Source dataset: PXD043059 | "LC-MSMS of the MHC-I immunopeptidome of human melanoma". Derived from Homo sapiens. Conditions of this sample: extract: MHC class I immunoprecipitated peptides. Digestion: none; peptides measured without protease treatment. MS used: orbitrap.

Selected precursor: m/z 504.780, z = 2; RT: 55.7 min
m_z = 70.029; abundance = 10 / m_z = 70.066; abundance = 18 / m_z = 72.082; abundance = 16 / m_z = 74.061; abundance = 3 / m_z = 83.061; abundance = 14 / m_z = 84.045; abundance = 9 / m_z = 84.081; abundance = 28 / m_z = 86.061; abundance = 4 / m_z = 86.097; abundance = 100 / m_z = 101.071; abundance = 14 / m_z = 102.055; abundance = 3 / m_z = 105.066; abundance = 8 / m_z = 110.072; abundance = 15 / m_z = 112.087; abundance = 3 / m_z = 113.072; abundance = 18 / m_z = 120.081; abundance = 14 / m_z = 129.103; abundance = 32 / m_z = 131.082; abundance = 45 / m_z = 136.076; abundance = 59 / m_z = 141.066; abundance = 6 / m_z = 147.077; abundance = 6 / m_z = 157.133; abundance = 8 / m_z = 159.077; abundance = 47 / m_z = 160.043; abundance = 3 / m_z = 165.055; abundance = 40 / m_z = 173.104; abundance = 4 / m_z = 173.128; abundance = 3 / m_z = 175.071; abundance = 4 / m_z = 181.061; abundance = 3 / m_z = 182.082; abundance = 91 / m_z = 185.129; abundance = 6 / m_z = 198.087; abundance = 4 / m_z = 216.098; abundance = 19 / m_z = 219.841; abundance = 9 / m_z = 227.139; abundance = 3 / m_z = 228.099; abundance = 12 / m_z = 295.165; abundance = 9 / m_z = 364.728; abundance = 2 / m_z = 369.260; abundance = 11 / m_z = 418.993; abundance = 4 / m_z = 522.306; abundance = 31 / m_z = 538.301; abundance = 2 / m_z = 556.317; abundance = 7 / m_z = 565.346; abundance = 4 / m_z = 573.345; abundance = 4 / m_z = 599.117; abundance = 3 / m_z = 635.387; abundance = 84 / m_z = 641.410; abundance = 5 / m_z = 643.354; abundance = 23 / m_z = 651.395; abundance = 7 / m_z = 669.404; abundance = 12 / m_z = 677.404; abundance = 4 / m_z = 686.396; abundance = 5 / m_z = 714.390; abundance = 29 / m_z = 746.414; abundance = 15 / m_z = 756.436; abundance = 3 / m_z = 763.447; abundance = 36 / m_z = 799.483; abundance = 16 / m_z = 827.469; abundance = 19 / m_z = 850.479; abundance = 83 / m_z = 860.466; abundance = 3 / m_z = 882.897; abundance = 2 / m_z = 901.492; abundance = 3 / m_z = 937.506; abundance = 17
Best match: ASSQLRALY, confident, 99%
PTMs: none
Formula: C44H73N13O14
Share of listed intensity explained: 71%
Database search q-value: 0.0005
Taxon: Homo sapiens
Measured neutral mass: 1007.545 Da
Labelled peaks:
86.097,imm. L/I
182.082,y_1
635.387,y_5
850.479,y_7
136.076,imm. Y
159.077,b_2
131.082,a_2
763.447,y_6
522.306,y_4
714.390,b_7
643.354,b_6
216.098,int. SQ
827.469,b_8
937.506,y_8
799.483,a_8
746.414,y_6-17
101.071,imm. Q
228.099,b_3-18
295.165,y_2
84.045,imm. Q-17
157.133,int. AL-28
147.077,int. SS-28
141.066,b_2-18
185.129,int. AL
686.396,a_7
198.087,int. SQ-18
175.071,int. SS
112.087,imm. R-17